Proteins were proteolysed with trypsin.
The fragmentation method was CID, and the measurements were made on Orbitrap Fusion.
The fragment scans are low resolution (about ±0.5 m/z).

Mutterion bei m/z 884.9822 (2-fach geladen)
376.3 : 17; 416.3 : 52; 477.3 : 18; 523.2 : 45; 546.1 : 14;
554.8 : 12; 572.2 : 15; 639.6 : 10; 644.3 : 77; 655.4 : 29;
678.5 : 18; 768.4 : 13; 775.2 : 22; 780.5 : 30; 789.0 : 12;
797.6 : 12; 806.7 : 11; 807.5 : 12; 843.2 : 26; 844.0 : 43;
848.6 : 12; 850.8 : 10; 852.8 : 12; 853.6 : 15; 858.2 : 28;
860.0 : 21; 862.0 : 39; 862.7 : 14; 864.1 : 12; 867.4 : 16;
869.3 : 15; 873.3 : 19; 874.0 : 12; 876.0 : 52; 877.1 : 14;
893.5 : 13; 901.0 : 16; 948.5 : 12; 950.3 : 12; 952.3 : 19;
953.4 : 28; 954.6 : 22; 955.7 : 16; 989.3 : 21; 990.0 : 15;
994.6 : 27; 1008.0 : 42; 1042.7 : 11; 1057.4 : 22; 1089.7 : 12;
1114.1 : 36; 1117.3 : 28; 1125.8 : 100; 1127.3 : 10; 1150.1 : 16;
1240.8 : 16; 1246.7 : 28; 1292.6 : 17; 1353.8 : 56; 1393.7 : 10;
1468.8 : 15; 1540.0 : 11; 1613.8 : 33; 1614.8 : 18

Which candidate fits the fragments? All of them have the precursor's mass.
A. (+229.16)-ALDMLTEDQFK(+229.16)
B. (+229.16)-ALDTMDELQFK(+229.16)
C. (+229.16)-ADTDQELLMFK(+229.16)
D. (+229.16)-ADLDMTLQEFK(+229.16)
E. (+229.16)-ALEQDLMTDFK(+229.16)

Answer: D
The matched b and y ions number 7 for A, 9 for B, 7 for C, 17 for D and 6 for E.

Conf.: secure
Annotation: y1 at 376.3, b2 at 416.3, y2 at 523.2, b4 at 644.3, y4 at 780.5, precursor-H2O++ at 876.0, y5 at 893.5, y6 at 994.6, y7 at 1125.8, y8 at 1240.8, b9 at 1246.7, y9 at 1353.8, b10 at 1393.7, y10 at 1468.8